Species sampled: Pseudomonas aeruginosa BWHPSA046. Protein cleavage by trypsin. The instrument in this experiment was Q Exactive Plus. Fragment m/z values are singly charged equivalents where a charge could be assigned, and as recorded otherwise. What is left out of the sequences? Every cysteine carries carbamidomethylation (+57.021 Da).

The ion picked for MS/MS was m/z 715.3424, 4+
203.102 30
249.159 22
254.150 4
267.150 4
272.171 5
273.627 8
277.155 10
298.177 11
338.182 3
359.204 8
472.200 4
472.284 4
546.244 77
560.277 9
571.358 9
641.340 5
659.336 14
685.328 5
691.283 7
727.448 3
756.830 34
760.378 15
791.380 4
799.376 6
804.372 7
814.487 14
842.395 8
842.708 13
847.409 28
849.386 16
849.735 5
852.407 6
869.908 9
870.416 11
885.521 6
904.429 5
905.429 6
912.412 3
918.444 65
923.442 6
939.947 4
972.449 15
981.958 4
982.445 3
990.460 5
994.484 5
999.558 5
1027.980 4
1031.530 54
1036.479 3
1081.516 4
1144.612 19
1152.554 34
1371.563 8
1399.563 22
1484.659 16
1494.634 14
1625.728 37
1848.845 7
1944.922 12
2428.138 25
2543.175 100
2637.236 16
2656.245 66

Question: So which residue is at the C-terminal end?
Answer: Residue: arginine (R).

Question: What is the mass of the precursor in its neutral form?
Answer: Mass (neutral) 2857.340 Da, computed as (m/z − 1.00728) × 4.

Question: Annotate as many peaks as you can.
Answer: y4 546.24 | y4++ 273.63 | y6 +TI 760.38 | y7 +S 847.41 | y8 +A 918.44 | y9 +L 1031.53 | y10 +L 1144.61 | y11++ +H 641.34 | y18++ 1036.48 | y22 2428.14 | y23 +N[Deamidated] 2543.18 | y24 +L 2656.25 | b2 +TT 203.10 | y18-NH3++ 1027.98 | b3-H2O 298.18 | internal SHL 338.18

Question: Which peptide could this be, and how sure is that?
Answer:
  TTLN[Deamidated]GEGLQHEDGHSHLLASTIPNCR (confidence 85%)
  something unlisted (confidence 15%)

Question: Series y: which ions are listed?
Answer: y4, y6, y7, y8, y9, y10, y11, y18, y22, y23 and y24.